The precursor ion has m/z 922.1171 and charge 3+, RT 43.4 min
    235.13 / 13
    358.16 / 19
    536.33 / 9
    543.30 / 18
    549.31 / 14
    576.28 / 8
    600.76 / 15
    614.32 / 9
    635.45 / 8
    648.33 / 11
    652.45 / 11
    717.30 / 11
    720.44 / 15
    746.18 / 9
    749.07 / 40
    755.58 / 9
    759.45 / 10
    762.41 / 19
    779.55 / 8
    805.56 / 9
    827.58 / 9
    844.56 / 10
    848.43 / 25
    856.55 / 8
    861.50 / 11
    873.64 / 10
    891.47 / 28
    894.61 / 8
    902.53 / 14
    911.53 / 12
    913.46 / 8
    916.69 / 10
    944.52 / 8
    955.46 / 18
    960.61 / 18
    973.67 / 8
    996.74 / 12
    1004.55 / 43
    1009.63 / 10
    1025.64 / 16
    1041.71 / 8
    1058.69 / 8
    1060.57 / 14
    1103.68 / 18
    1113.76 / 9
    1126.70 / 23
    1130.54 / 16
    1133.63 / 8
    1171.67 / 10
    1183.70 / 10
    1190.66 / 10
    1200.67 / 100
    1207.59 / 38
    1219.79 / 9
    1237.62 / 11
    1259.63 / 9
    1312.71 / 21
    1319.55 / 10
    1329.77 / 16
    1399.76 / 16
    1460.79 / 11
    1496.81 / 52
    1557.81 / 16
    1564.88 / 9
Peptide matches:
* YAAPLGFQPDFPMEPVLENVGMDVK, probability 99%
Modified residues: none | Elemental formula: C127H190N28O37S2 | Precursor error: +0.2 ppm | Intensity explained: 43% | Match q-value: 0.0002
Ions assigned:
    235.13 / 13 = b2+
    358.16 / 19 = none
    536.33 / 9 = none
    543.30 / 18 = none
    549.31 / 14 = y5+
    576.28 / 8 = none
    600.76 / 15 = none
    614.32 / 9 = none
    635.45 / 8 = none
    648.33 / 11 = y6+
    652.45 / 11 = none
    717.30 / 11 = none
    720.44 / 15 = b7+
    746.18 / 9 = none
    749.07 / 40 = none
    755.58 / 9 = none
    759.45 / 10 = none
    762.41 / 19 = y7+
    779.55 / 8 = y14++
    805.56 / 9 = none
    827.58 / 9 = none
    844.56 / 10 = none
    848.43 / 25 = b8+
    856.55 / 8 = none
    861.50 / 11 = none
    873.64 / 10 = none
    891.47 / 28 = y8+
    894.61 / 8 = none
    902.53 / 14 = none
    911.53 / 12 = none
    913.46 / 8 = none
    916.69 / 10 = none
    944.52 / 8 = none
    955.46 / 18 = none
    960.61 / 18 = none
    973.67 / 8 = none
    996.74 / 12 = none
    1004.55 / 43 = y9+
    1009.63 / 10 = none
    1025.64 / 16 = none
    1041.71 / 8 = none
    1058.69 / 8 = none
    1060.57 / 14 = b10+
    1103.68 / 18 = y10+
    1113.76 / 9 = none
    1126.70 / 23 = none
    1130.54 / 16 = none
    1133.63 / 8 = none
    1171.67 / 10 = none
    1183.70 / 10 = none
    1190.66 / 10 = b11-NH3+
    1200.67 / 100 = y11+
    1207.59 / 38 = b11+
    1219.79 / 9 = none
    1237.62 / 11 = none
    1259.63 / 9 = none
    1312.71 / 21 = y12-NH3+
    1319.55 / 10 = none
    1329.77 / 16 = y12+
    1399.76 / 16 = none
    1460.79 / 11 = y13+
    1496.81 / 52 = none
    1557.81 / 16 = y14+
    1564.88 / 9 = b14+

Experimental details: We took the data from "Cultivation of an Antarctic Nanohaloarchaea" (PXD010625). Sample conditions: run type: fraction series; organism: Candidatus Nanohaloarchaeum antarcticus with Halorubrum lacusprofundi (enrichment co-culture); material: cells (whole cell protein extract); extract: SDS-PAGE gel slice, in-gel trypsin digest; fraction: gel slice below 52 kDa. The peptides come from proteins digested with trypsin. Note that the instrument was Orbitrap Fusion Lumos. Fragment masses are of low resolution, good to about 0.5 m/z.